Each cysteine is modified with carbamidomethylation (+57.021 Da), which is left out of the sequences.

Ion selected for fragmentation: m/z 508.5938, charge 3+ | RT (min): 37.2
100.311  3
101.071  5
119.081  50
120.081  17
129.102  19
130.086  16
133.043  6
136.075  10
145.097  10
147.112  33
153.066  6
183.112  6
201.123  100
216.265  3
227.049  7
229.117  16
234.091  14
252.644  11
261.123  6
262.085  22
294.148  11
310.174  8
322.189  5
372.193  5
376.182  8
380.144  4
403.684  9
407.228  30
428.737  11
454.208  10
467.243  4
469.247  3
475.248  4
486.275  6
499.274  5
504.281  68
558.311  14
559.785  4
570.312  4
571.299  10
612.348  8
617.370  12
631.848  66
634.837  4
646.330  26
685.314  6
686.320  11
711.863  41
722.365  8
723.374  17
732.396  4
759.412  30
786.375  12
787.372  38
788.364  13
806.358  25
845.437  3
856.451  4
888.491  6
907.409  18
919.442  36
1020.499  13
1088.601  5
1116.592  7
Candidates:
- TCFNRLDLPPYK, near certain
Modifications: only the fixed ones | Formula: C69H106N18O19S | Calculated mass: 1522.7602 Da | Matched intensity: 56% | Backbone bonds with an ion: 9 of 11 | Order not fixed by the main ion series: N4-L6
What each peak is: 120.081 -> imm F | 129.102 -> y1-H2O | 130.086 -> y1-NH3 | 133.043 -> imm C(cam) | 136.075 -> imm Y | 147.112 -> y1 | 201.123 -> internal LD-CO | 229.117 -> internal LD | 234.091 -> a2 | 252.644 -> y4++ | 261.123 -> internal PY | 262.085 -> b2 | 310.174 -> y2 | 407.228 -> y3 | 454.208 -> b7++ | 504.281 -> y4 | 558.311 -> y9++ | 617.370 -> y5 | 631.848 -> y10++ | 711.863 -> y11++ | 732.396 -> y6 | 907.409 -> b7 | 1020.499 -> b8

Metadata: Biological source: Homo sapiens. The experiment used HCD for fragmentation.